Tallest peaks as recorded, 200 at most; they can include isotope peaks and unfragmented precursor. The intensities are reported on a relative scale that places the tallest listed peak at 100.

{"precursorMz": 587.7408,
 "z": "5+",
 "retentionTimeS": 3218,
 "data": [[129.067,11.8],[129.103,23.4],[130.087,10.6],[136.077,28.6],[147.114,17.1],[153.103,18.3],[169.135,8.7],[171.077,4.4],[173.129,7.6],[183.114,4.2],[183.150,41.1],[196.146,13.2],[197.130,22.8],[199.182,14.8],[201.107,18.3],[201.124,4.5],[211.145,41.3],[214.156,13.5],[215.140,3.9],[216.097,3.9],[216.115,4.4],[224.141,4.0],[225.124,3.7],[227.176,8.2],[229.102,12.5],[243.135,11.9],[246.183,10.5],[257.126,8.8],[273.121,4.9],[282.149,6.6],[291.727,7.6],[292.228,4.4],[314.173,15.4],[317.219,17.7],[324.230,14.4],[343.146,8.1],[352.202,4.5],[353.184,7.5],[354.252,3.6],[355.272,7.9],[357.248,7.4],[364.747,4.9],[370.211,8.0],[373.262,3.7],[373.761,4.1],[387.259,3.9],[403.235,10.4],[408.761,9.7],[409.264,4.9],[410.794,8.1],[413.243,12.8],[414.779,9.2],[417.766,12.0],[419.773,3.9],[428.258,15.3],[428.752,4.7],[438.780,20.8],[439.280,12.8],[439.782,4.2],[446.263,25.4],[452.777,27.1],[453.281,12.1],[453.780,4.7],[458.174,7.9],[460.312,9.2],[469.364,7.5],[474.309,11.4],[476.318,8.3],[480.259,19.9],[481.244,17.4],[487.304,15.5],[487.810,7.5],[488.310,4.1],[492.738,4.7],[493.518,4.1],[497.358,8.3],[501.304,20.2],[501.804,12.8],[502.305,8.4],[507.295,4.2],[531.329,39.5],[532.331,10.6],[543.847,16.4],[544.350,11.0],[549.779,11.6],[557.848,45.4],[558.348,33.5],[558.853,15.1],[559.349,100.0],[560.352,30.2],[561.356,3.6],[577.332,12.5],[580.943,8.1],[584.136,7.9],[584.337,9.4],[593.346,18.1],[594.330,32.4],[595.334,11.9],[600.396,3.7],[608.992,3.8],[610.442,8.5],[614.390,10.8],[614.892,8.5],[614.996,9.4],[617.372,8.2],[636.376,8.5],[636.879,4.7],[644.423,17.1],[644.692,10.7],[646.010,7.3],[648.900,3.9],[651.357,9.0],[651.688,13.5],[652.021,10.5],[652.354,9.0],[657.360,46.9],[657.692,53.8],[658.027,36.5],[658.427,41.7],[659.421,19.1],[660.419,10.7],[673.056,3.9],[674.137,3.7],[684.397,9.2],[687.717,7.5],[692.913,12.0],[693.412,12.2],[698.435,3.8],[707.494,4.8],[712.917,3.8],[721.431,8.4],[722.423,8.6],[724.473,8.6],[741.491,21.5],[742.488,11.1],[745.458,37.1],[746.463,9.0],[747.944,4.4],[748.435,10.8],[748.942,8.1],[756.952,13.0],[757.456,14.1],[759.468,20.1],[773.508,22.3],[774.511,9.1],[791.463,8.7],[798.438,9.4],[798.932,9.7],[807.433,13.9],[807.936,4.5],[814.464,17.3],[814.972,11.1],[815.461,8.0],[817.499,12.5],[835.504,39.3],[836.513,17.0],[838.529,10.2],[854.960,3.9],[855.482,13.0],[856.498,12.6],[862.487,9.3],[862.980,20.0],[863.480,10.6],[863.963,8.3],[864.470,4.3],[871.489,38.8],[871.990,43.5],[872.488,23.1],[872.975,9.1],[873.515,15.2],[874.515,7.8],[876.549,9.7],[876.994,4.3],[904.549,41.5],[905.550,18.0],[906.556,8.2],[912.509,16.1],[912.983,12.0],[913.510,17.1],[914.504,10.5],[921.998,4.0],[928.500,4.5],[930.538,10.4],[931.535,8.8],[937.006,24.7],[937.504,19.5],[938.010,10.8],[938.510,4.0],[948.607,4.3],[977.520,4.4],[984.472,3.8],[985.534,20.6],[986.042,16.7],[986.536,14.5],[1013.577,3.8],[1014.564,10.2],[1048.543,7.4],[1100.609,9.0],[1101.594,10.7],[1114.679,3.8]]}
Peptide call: QIGAQLKLLPMNDQIRELQTIIRDK
Estimated probability: 90%
Modifications: none; Mass error: +6.5 ppm; Intensity explained: 40%; Measured neutral mass: 2933.668 Da; Residues the ladder does not order: Q1-A4, Q5-L9, R16-L18, I22-D24
Assignments:
- 129.103: y1-H2O
- 130.087: y1-NH3
- 147.114: y1
- 214.156: a2
- 224.141: b2-H2O
- 225.124: b2-NH3
- 257.126: int. GAQ
- 282.149: b3-NH3
- 324.230: int. LLP
- 343.146: int. PMN
- 352.202: b4-H2O
- 353.184: b4-NH3
- 355.272: int. LKL
- 370.211: b4
- 417.766: b8-H2O^2
- 428.258: y7-H2O^2
- 428.752: y7-NH3^2
- 458.174: int. PMND
- 474.309: b9-H2O^2
- 480.259: b5-H2O
- 481.244: b5-NH3
- 531.329: y4
- 532.331: y4 isotope
- 584.136: prec-H2O^5
- 584.337: prec-NH3^5
- 593.346: b6-H2O
- 594.330: b6-NH3
- 595.334: b6-NH3 isotope
- 636.376: y10^2
- 636.879: y10^2 isotope
- 644.423: y5
- 657.360: y16^3
- 657.692: y16^3 isotope
- 658.027: y16^3 2nd isotope
- 684.397: y11-NH3^2
- 692.913: y11^2
- 693.412: y11^2 isotope
- 721.431: b7-H2O
- 722.423: b7-NH3
- 745.458: y6
- 746.463: y6 isotope
- 747.944: y12-H2O^2
- 748.435: y12-NH3^2
- 748.942: y12-NH3^2 isotope
- 756.952: y12^2
- 757.456: y12^2 isotope
- 814.464: y13^2
- 814.972: y13^2 isotope
- 835.504: b8-NH3
- 836.513: b8-NH3 isotope
- 856.498: y7-NH3
- 862.487: y14-H2O^2
- 862.980: y14-NH3^2
- 863.480: y14-NH3^2 isotope
- 871.489: y14^2
- 871.990: y14^2 isotope
- 872.488: y14^2 2nd isotope
- 873.515: y7
- 874.515: y7 isotope
- 928.500: y15-NH3^2
- 937.006: y15^2
- 937.504: y15^2 isotope
- 938.010: y15^2 2nd isotope
- 938.510: y15^2 3rd isotope
- 948.607: b9-NH3
- 985.534: y16^2
- 986.042: y16^2 isotope
- 986.536: y16^2 2nd isotope
Further peaks fit a co-eluting peptide: RKVLLMYPILSTGNTVIEAVK, charge 4, m/z 587.10; its peaks: y2 246.183, y3 317.219, y4 446.263, b4 497.358, y5 559.349, b5 610.442, y7 759.468, b7 904.549, b9 1114.679

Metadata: Source species: Homo sapiens. Protein digestion was performed with trypsin. Fragmented by HCD.